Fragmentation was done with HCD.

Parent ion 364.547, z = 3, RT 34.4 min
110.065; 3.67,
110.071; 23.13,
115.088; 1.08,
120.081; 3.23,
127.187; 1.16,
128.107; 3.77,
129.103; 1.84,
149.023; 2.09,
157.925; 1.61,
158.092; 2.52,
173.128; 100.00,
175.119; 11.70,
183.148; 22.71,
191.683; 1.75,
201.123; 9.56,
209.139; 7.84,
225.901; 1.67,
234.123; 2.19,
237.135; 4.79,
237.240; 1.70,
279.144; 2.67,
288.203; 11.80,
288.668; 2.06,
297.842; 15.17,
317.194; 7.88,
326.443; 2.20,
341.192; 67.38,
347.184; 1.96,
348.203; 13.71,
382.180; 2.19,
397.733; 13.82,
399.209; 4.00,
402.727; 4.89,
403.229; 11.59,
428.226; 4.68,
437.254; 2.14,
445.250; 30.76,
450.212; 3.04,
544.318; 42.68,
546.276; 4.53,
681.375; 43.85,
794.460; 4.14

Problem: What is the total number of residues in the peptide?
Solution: Number of residues: 10.

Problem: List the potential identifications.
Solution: SLPIHVQAAR (prob. 99%)

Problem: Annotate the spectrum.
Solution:
175.119,y1
317.194,y3
445.250,y4
544.318,y5
681.375,y6
341.192,y6^2
794.460,y7
397.733,y7^2
297.842,y8^3
201.123,b2
158.092,y1-17
428.226,y4-17
173.128,a2
209.139,internal HV-28
237.135,internal HV
348.203,internal PIH
110.071,immonium H